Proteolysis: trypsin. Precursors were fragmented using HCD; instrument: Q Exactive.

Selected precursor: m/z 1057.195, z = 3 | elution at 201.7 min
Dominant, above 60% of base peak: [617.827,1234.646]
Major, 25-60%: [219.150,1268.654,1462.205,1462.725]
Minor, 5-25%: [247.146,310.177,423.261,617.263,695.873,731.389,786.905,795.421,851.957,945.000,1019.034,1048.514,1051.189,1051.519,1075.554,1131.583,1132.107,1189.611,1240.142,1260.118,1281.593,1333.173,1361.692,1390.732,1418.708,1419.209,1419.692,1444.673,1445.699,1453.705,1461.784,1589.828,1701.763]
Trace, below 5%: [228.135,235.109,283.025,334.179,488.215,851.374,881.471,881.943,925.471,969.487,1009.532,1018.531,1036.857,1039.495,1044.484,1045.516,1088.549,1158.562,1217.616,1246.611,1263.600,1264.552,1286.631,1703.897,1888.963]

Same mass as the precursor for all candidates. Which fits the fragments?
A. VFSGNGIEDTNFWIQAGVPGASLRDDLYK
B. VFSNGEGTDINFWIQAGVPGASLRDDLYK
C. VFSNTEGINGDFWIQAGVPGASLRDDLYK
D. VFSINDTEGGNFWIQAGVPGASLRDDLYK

B, peptide VFSNGEGTDINFWIQAGVPGASLRDDLYK. In terms of matched b and y ions, the counts are 22 for A, 27 for B, 22 for C and 21 for D.

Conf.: near certain, 99%
Fragment assignments: 219.150 is a2, 228.135 is internal IN, 235.109 is internal FS, 247.146 is b2, 310.177 is y2, 334.179 is b3, 423.261 is y3, 488.215 is b5-NH3, 617.263 is b6-NH3, 617.827 is y11^2, 695.873 is y13^2, 731.389 is y14^2, 786.905 is y15-NH3^2, 795.421 is y15^2, 851.957 is y16^2, 945.000 is y17^2, 1009.532 is y8, 1018.531 is y18^2, 1051.189 is p-H2O^3, 1051.519 is p-NH3^3, 1075.554 is y19^2, 1132.107 is y20^2, 1189.611 is y21^2, 1217.616 is y11-NH3, 1234.646 is y11, 1240.142 is y22^2, 1260.118 is y23-NH3^2, 1264.552 is b12-NH3, 1268.654 is y23^2, 1281.593 is b12, 1333.173 is y24^2, 1361.692 is y25^2, 1390.732 is y13, 1418.708 is y26^2, 1419.209 is y26^2 isotope, 1453.705 is y27-NH3^2, 1461.784 is y14, 1462.205 is y27^2, 1589.828 is y15, 1888.963 is y17